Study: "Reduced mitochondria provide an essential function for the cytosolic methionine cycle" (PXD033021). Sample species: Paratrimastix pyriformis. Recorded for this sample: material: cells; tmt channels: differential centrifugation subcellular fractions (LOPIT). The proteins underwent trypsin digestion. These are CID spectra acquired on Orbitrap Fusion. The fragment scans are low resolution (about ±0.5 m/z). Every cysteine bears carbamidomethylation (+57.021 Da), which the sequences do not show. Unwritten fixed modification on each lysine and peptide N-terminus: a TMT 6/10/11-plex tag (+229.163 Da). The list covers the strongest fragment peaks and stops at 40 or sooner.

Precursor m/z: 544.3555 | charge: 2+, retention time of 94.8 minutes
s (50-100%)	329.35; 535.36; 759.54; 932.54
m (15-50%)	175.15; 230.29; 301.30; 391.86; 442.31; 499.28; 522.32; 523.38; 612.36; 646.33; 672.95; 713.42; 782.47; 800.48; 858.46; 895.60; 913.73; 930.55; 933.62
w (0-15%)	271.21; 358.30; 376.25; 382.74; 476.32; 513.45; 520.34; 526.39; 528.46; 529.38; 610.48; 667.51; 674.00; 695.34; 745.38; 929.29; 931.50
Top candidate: VLGLTSIR
Conf.: secure, 99%
Formula: C46[13C]4H91N12[15N]O13; Mass error: +0.1 ppm; Explained intensity: 54%; Backbone bonds with an ion: 7 of 7; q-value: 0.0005; Source protein: HECT E3 ubiquitin ligase (PAPYR_1323, A0ABQ8UTH5); Location: 1710-1717; Taxon: Paratrimastix pyriformis; Precursor neutral mass: 1086.696 Da
Explained peaks:
175.15  y1+
271.21  y2-NH3+
301.30  a1+
329.35  b1+
442.31  b2+
476.32  y4+
499.28  b3+
535.36  precursor-H2O++
612.36  b4+
646.33  y6+
695.34  b5-H2O+
713.42  b5+
759.54  y7+
782.47  b6-H2O+
800.48  b6+
895.60  b7-H2O+